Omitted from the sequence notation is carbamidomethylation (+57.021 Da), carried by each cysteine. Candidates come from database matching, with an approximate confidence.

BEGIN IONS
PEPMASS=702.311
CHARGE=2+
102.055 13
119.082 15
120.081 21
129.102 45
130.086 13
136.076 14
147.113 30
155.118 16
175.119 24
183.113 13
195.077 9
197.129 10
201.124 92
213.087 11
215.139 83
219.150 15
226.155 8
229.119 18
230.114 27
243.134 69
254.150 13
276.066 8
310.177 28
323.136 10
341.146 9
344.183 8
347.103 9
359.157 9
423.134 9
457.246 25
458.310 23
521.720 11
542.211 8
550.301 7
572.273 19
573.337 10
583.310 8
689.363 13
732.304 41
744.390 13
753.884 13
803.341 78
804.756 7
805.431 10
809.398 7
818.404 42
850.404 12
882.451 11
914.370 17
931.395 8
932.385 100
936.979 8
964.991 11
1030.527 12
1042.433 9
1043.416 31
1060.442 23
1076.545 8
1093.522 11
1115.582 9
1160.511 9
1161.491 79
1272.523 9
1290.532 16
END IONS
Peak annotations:
ion	m/z
y1	147.113
y2	310.177
y3	457.246
y4	572.273
y5	732.304
y6	803.341
y7	932.385
y8	1060.442
y9	1161.491
y10	1290.532
b2	243.134
b3	344.183
y1-H2O	129.102
y1-NH3	130.086
y7-H2O	914.370
y8-H2O	1042.433
y8-NH3	1043.416
y8-H2O++	521.720
y10-H2O	1272.523
a2	215.139
int. TQ	230.114
int. CD	276.066
int. ETQ-H2O	341.146
int. ACD	347.103
int. ETQ	359.157
int. CDF	423.134
immonium E	102.055
immonium F	120.081
immonium Y	136.076
Rank 1: LETQEACDFYK (confident)
Modifications: only the fixed ones
Intensity explained: 62%
Bond coverage: 10 of 10
Precursor neutral mass: 1402.607 Da

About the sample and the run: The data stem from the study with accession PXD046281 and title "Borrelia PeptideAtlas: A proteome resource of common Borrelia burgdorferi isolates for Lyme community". Taxonomy: Borreliella burgdorferi.